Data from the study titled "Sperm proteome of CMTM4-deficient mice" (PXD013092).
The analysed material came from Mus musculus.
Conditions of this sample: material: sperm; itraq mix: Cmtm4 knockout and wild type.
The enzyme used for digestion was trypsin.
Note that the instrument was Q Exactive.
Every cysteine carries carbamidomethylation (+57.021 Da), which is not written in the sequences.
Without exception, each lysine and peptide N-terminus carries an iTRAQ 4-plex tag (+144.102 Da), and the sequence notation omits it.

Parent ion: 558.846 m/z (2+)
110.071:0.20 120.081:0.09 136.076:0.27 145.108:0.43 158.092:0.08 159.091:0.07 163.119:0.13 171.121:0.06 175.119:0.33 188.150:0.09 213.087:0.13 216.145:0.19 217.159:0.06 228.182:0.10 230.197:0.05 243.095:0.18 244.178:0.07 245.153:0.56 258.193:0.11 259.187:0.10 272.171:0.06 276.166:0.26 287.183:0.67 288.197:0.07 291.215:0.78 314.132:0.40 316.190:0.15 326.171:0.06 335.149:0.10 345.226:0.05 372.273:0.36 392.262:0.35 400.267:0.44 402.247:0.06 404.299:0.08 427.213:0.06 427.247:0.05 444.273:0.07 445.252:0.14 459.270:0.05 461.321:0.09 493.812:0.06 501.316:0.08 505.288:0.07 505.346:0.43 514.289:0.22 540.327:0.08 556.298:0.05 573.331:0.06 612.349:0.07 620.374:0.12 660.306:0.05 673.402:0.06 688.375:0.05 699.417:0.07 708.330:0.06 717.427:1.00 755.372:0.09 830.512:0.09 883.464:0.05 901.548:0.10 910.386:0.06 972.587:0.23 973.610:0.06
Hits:
  AALPDLTK, 99%
Modified residues: only the fixed ones
Explained intensity: 50%
Measured neutral mass: 1115.677 Da
Identified fragments:
ion	m/z
y1+	291.215
y2+	392.262
y3+	505.346
y4+	620.374
y5+	717.427
y6+	830.512
y7+	901.548
b1+	216.145
b2+	287.183
b3+	400.267
b5+	612.349
y5-H2O+	699.417
a1+	188.150
a2+	259.187
a3+	372.273
int. PD	213.087
int. LPD	326.171
tag ion	145.108